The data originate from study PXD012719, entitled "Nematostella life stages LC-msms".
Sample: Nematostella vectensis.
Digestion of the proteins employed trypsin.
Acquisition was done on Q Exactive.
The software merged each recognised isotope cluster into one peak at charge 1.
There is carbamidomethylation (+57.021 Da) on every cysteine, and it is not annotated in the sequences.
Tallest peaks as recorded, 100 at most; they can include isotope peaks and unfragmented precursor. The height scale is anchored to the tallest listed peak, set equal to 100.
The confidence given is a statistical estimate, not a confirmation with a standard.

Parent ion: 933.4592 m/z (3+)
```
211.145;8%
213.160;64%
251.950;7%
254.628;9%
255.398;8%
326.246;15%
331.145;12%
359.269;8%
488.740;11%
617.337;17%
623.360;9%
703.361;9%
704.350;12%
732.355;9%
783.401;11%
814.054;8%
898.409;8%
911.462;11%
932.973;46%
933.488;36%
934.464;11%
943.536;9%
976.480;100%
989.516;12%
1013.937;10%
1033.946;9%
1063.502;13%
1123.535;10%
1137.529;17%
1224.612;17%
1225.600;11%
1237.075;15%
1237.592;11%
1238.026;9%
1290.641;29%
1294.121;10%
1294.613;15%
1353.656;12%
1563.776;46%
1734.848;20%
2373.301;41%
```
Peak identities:
  617.34 y5+
  732.36 y6+ +D
  976.48 y8+ +PF
  488.74 y8++
  1123.54 y9+ +F
  1224.61 y10+ +T
  1353.66 y11+ +E
  1563.78 y13+ +PL
  1734.85 y15+ +GN
  1063.50 y18++ +DFE
  1237.08 y21++ +AEF
  213.16 b2+ +LV
  326.25 b3+ +L
  211.15 int. PL
Candidate: LVLAEFDFEGNPLETFPFDQGKER
Conf.: strong
PTMs: none; Chemical formula: C129H188N30O40; Matched intensity: 48%; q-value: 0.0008; Species: Nematostella vectensis; Observed mass: 2797.356 Da; Order taken from the database: L1-V2, A4-F6, D7-E9, G10-N11, P12-L13, P17-F18, Q20-R24